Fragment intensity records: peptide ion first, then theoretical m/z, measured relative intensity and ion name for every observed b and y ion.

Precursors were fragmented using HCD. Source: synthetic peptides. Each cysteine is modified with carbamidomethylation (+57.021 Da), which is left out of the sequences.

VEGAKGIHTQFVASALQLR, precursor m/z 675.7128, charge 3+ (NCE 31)
175.12 27 y1+
229.12 43 b2+
286.14 12 b3+
288.20 6 y2+
357.18 9 b4+
396.72 9 b8++
416.26 7 y3+
447.25 18 b9++
511.27 50 b10++
529.35 16 y4+
542.29 4 b6+
584.81 48 b11++
600.38 14 y5+
634.34 17 b12++
655.38 8 b7+
669.86 10 b13++
685.88 8 y12++
687.41 52 y6+
758.45 100 y7+
770.93 11 y14++
792.44 16 b8+
834.98 14 y15++
857.52 43 y8+
893.48 10 b9+
899.01 43 y17++
963.53 11 y18++
1004.59 40 y9+
1233.69 4 y11+
1370.75 4 y12+

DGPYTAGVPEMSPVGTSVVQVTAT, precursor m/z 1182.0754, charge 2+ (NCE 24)
191.10 1 y2+
270.11 2 b3+
292.15 3 y3+
391.22 3 y4+
433.17 2 b4+
519.28 8 y5+
534.22 4 b5+
605.26 8 b6+
618.35 3 y6+
662.28 12 b7+
761.35 100 b8+
858.40 1 b9+
962.52 2 y10+
987.44 4 b10+
1118.48 9 b11+
1158.64 7 y12+
1205.51 9 b12+
1245.67 3 y13+
1401.64 2 b14+
1602.80 5 y16+

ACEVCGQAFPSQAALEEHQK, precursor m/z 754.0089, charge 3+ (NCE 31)
147.11 5 y1+
232.08 63 b2+
275.17 8 y2+
361.12 71 b3+
392.20 1 y6++
412.23 16 y3+
460.19 18 b4+
463.24 4 y8++
527.27 2 y9++
541.27 16 y4+
570.79 5 y10++
619.31 49 y11++
620.22 5 b5+
670.32 19 y5+
692.85 23 y12++
728.36 2 y13++
783.40 21 y6+
805.30 8 b7+
820.90 8 y15++
854.44 30 y7+
876.33 16 b8+
900.92 16 y16++
925.47 29 y8+
950.45 10 y17++
1014.98 2 y18++
1023.40 8 b9+
1140.56 15 y10+
1237.62 100 y11+
1384.69 14 y12+
1455.72 7 y13+

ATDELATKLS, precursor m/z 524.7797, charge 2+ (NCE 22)
106.05 49 y1+
173.09 38 b2+
219.13 57 y2+
288.12 13 b3+
347.23 21 y3+
415.72 60 b8++
417.16 38 b4+
438.74 9 y8++
448.28 40 y4+
472.26 69 b9++
489.26 11 y9++
519.31 100 y5+
530.25 51 b5+
601.28 30 b6+
632.40 54 y6+
702.33 33 b7+
761.44 24 y7+
830.43 94 b8+
876.47 70 y8+
943.51 50 b9+

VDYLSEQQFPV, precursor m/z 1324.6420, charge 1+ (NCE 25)
215.14 17 y2+
362.21 6 y3+
378.17 15 b3+
490.27 2 y4+
491.25 12 b4+
578.28 7 b5+
618.32 8 y5+
707.32 15 b6+
747.37 2 y6+
835.38 29 b7+
963.44 63 b8+
1110.51 100 b9+

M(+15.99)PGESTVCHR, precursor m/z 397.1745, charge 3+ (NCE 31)
175.12 38 y1+
236.61 12 y3++
312.18 32 y2+
336.67 8 y5++
380.18 8 y6++
431.16 6 b4+
472.21 100 y3+
473.21 32 y8++
521.74 8 y9++
571.28 27 y4+
672.32 11 y5+
759.36 15 y6+
888.40 5 y7+
945.42 14 y8+

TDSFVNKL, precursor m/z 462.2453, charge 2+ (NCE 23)
132.10 8 y1+
217.08 78 b2+
260.20 8 y2+
304.11 14 b3+
310.69 1 y5++
354.21 5 y6++
374.24 22 y3+
396.70 3 b7++
411.72 1 y7++
451.18 5 b4+
473.31 33 y4+
550.25 6 b5+
620.38 25 y5+
664.29 3 b6+
707.41 100 y6+
792.39 4 b7+
822.44 18 y7+

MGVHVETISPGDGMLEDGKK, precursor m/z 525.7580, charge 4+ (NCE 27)
147.11 14 y1+
332.23 5 y3+
345.20 5 y6++
377.68 5 b7++
382.85 23 y11+++
411.86 10 y12+++
434.22 4 b8++
439.23 7 y8++
447.26 8 y4+
477.74 8 b9++
524.26 4 b5+
526.26 52 y15+++
526.27 52 b10++
573.78 100 y11++
576.30 14 y5+
604.96 6 y17+++
617.29 64 y12++
640.80 6 b13++
653.31 8 b6+
656.99 36 y19+++
673.83 6 y13++
689.38 21 y6+
724.36 11 y14++
754.36 31 b7+
788.88 4 y15++
820.42 5 y7+
838.41 5 y16++
867.44 12 b8+
877.44 7 y8+
954.47 7 b9+
992.47 3 y9+
1049.49 8 y10+
1146.55 5 y11+

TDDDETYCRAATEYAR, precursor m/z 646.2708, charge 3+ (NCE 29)
175.12 5 y1+
217.08 23 b2+
246.16 1 y2+
320.16 1 y5++
332.11 7 b3+
409.22 4 y3+
447.14 4 b4+
469.25 4 y8++
538.26 2 y4+
549.26 10 y9++
576.18 1 b5+
630.79 24 y10++
639.31 7 y5+
681.32 43 y11++
710.35 4 y6+
745.84 39 y12++
781.38 3 y7+
803.35 40 y13++
860.87 100 y14++
918.38 42 y15++